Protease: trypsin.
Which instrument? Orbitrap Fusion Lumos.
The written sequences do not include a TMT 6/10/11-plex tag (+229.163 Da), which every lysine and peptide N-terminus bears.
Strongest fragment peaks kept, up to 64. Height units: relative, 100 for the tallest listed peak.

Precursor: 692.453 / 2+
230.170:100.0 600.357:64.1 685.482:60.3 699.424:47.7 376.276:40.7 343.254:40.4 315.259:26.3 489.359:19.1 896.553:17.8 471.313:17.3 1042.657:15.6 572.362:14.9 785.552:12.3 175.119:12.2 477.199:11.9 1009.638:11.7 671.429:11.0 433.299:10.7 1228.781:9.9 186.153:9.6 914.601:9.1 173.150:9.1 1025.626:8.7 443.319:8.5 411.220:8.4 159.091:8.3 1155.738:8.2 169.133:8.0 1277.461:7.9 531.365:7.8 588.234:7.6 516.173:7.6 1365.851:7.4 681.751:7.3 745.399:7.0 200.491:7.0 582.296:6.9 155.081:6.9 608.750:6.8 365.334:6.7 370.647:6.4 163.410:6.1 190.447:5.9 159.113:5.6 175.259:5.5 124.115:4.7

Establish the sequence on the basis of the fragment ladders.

In neutral form, the 2+ precursor at m/z 692.453 has a mass of 1382.891 Da.

Beginning at water plus a proton (19.018), read the y ions from the C-terminus:
y1 376.276: +357.258 = K(+229.16)
y2 489.359: +113.083 = L/I
y4 685.482: +196.123 = a gap consistent with P + V
Subtracting the last y ion from MH+: 698.42 = a stretch that the mass alone does not identify

The b ladder begins at 1.007 (a proton) and is read from the N-terminus:
b1 343.254: +342.247 = L/I with the terminal +229.16
b2 471.313: +128.059 = Q
b3 600.357: +129.044 = E
b4 699.424: +99.067 = V

These singly charged ions give only part of the sequence: LQEV{196.123}LK. L is written for L/I.

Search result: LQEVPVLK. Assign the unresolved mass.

196.123 = PV (calculated 196.121)
Its calculated mass is 1382.890 Da, and the precursor gives 1382.891.

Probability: 98%
Fragment matches: intact tag = 230.170; a1 = 315.259; b1 = 343.254; y1 = 376.276; a2 = 443.319; b2 = 471.313; y2 = 489.359; a3 = 572.362; b3 = 600.357; a4 = 671.429; y4 = 685.482; b4 = 699.424